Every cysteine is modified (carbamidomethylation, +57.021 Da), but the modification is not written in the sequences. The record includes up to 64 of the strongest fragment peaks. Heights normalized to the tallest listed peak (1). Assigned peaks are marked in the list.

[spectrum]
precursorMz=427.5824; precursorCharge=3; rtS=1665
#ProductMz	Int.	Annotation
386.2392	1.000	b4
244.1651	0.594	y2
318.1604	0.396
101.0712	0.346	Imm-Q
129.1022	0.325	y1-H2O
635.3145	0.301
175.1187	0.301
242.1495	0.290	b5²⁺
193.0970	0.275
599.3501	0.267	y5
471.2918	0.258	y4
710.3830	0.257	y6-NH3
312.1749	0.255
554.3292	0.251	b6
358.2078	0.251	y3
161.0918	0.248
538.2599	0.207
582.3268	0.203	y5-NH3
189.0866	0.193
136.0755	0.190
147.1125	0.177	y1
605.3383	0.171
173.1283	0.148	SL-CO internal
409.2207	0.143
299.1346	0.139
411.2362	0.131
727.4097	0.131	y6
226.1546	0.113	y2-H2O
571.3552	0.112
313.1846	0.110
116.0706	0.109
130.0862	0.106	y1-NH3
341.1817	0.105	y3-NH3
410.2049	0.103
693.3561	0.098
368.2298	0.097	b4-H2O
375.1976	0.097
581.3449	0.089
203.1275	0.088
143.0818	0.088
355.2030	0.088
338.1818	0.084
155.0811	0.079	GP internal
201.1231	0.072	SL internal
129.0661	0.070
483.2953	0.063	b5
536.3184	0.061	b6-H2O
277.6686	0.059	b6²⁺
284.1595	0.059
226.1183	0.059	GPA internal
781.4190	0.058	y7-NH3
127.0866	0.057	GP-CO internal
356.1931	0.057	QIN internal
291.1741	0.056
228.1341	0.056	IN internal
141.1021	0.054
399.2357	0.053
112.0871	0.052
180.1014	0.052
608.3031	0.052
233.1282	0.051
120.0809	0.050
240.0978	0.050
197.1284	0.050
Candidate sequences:
#1 KSLGPAQQINPK (prob. 0.99)
PTMs: none | Formula: C56H97N17O17 | Calculated monoisotopic mass: 1279.7248 Da | Intensity explained: 54% | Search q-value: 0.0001 | Measured neutral mass: 1279.725 Da

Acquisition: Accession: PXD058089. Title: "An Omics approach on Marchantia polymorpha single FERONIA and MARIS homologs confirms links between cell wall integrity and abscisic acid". The sample derives from Marchantia polymorpha. The sample: run type: fraction series; material: thallus with rhizoids; pooled conditions: Tak-1, Tak-2, Mpfer-1, Mpmri-1; extract: strong cation exchange fractionation; fraction: SCX fraction 7. Protease used: trypsin. Instrument and fragmentation method: Q Exactive Plus, HCD.